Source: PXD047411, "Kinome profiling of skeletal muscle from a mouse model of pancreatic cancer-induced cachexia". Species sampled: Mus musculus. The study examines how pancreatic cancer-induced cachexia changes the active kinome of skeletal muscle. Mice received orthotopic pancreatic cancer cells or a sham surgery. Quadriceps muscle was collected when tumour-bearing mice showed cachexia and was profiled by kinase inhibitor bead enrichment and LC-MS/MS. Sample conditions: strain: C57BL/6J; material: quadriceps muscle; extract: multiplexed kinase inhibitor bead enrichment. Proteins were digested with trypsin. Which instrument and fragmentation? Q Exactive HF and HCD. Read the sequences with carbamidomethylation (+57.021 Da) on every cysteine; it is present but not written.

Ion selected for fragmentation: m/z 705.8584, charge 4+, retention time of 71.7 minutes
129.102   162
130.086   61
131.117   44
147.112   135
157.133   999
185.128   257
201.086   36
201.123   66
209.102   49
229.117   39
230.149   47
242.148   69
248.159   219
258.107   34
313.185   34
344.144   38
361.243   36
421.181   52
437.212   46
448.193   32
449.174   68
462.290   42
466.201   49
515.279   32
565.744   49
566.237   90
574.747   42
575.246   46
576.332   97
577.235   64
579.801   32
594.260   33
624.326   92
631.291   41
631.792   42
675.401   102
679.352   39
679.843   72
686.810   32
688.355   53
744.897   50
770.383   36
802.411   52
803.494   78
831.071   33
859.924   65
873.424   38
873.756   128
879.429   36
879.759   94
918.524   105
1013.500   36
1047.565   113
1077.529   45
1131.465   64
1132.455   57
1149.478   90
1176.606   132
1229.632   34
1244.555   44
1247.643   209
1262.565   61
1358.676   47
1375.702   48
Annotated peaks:
y1 +K 147.112
y2 +T 248.159
y3 +L 361.243
y4 +T 462.290
y5 +N 576.332
y6 +V 675.401
y7 +K 803.494
y8 +D 918.524
y9 +E 1047.565
y10 +E 1176.606
y11 +A 1247.643
y11 2+ 624.326
y12 +Q 1375.702
y12 2+ 688.355
y13 2+ +L 744.897
y14 2+ +D 802.411
y15 2+ +D 859.924
y23 3+ 879.429
b2 +AL 185.128
b3 +Q 313.185
y1-H2O 129.102
y1-NH3 130.086
y2-H2O 230.149
y9-H2O 2+ 515.279
y10-H2O 2+ 579.801
y11-H2O 1229.632
y12-NH3 1358.676
y12-H2O 2+ 679.352
y12-NH3 2+ 679.843
y18-NH3 2+ 1013.500
y19-NH3 2+ 1077.529
a2 157.133
internal-EA 201.086
internal-LD-CO 201.123
internal-AH 209.102
internal-LD 229.117
internal-LQ 242.148
internal-QE 258.107
internal-LDD 344.144
internal-QEAH 466.201
y23 3+ isotope 879.759
Assignment: ALQEAHQQT(-18.01)LDDLQAEEDKVNTLTK (0.55); ALQE(-18.01)AHQQTLDDLQAEEDKVNTLTK (0.25); ALQEAHQQTLD(-18.01)DLQAEEDKVNTLTK (0.05)
These differ only in where the modification sits.